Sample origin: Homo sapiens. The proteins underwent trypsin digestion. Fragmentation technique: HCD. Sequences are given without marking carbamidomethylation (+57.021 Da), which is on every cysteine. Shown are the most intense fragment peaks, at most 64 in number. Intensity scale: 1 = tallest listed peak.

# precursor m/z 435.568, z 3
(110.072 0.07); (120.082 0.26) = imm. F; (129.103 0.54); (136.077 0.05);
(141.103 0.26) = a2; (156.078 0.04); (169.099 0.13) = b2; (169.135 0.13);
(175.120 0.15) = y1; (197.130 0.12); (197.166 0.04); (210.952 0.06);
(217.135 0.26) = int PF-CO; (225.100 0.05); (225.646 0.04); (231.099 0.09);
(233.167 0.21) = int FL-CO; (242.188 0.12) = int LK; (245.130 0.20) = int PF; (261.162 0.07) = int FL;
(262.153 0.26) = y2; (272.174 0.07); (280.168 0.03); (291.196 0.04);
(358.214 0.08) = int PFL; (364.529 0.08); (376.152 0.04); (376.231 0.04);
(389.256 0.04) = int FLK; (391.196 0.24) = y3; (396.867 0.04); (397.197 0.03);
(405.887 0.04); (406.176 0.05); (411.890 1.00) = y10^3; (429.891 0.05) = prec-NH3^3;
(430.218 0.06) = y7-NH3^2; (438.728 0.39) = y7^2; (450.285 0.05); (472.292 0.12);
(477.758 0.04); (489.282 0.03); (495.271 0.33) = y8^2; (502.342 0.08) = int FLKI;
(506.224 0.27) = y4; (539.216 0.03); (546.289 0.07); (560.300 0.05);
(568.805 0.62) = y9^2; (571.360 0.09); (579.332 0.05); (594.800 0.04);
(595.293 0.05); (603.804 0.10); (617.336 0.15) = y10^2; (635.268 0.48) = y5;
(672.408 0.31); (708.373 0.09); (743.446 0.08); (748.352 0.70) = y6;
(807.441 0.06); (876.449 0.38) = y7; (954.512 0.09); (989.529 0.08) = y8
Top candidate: APFLKIEDESR (confidence 99%)
Modifications: none
Calculated mass: 1303.6772 Da
Intensity explained: 69%
Bond coverage: 10 of 10
From protein: Protein DBF4 homolog B (DBF4B, Q8NFT6)
Taxon: Homo sapiens
Neutral mass: 1303.682 Da
Order taken from the database: none